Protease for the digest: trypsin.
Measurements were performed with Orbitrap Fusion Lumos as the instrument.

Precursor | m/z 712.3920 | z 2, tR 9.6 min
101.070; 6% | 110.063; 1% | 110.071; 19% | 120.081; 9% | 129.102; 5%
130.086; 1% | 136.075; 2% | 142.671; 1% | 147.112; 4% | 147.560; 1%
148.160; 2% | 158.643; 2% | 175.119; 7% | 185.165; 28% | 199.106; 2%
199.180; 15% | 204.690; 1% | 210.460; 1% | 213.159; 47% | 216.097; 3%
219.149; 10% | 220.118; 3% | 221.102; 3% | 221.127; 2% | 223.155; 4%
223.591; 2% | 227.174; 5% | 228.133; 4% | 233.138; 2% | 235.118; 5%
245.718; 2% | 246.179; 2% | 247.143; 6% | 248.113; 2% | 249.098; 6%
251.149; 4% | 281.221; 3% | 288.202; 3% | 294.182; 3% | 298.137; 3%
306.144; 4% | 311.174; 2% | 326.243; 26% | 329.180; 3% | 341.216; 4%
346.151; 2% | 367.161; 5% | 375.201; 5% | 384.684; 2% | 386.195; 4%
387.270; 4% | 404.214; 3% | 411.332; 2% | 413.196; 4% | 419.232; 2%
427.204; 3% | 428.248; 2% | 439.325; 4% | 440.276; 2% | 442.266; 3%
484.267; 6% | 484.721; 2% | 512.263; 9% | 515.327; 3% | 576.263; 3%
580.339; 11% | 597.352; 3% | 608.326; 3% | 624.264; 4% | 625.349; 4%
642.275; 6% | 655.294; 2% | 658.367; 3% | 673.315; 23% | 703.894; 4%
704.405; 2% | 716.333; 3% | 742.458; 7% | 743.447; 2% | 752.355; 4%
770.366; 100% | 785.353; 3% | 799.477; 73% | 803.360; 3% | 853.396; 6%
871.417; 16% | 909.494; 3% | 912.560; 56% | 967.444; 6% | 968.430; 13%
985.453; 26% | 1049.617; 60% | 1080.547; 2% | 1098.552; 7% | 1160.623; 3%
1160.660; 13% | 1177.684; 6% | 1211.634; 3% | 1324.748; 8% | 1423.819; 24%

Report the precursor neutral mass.
1422.769 Da, obtained as 2 × (m/z − 1.00728).

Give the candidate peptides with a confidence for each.
LVLINTPPGDQEK, probability 99%

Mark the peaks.
immonium Q (101.070), y1-H2O (129.102), y1-NH3 (130.086), y1 (147.112), a2 (185.165), b2 (213.159), b3 (326.243), internal INT (329.180), internal LIN (341.216), internal PPGD (367.161), y3 (404.214), a4 (411.332), y8-H2O++ (427.204), b4 (439.325), internal LINT (442.266), y9-NH3++ (484.721), y5 (576.263), internal PPGDQE (624.264), y6 (673.315), y7-H2O (752.355), y7 (770.366), y8-H2O (853.396), y8 (871.417), y9-H2O (967.444), y9-NH3 (968.430), y9 (985.453), y10 (1098.552), y11 (1211.634)
Likely co-fragmented peptide: VFQHLGNLQVLR, 2+, precursor 712.41. Ions: y1 (175.119), b2 (247.143), y2 (288.202), b3 (375.201), y3 (387.270), b4 (512.263), y4 (515.327), b5 (625.349), y6 (742.458), y7 (799.477), b8 (909.494), y8 (912.560), y9 (1049.617), y10 (1177.684), y11 (1324.748)